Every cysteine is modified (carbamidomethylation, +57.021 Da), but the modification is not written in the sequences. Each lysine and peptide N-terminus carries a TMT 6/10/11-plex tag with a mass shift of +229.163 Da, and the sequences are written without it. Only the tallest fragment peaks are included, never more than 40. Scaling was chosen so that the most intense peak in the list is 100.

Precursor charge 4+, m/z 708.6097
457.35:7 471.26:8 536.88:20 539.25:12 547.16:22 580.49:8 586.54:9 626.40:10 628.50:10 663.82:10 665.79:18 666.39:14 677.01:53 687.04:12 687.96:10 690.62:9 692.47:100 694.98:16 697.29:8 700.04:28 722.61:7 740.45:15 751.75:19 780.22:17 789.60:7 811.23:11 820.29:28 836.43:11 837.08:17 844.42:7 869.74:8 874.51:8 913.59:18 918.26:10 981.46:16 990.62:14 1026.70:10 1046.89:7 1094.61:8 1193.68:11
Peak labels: 539.25 y4, 626.40 y5, 740.45 y6, 694.98 y12²⁺, 751.75 y13²⁺, 820.29 y14²⁺, 547.16 y14³⁺, 869.74 y15²⁺, 586.54 b3, 844.42 b5, 1094.61 b7, 1193.68 b8, 665.79 b9²⁺, 780.22 b11²⁺, 918.26 b13²⁺, 1046.89 b16²⁺, 697.29 b4-H2O, 913.59 b6-H2O, 628.50 y11-H2O²⁺ or y16-H2O³⁺, 836.43 b12²⁺ or y7-NH3
Candidate peptides:
1. ENIEESYVHLDIYSGLNSHLNR	almost certain
Elemental formula: C121[13C]4H192N33[15N]O41
Precursor mass error: +0.3 ppm
Intensity explained: 42%
Bonds covered: 11 of 21
Measured neutral mass: 2830.410 Da

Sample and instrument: The biological material was derived from Homo sapiens. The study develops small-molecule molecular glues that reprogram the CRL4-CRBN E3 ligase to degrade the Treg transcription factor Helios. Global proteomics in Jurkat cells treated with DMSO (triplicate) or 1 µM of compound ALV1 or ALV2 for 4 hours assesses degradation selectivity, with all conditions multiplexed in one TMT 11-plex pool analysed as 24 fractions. The sample: run type: fraction series; strain: Jurkat; material: cells; health: T-cell acute lymphoblastic leukemia cell line; time: 4 hours; tmt channels: vehicle (DMSO) x3, ALV1 1 µM, ALV2 1 µM; fraction: 16. The sample was digested using trypsin. Instrument: Orbitrap Fusion Lumos (fragmentation by CID). Fragment masses are of low resolution, good to about 0.5 m/z.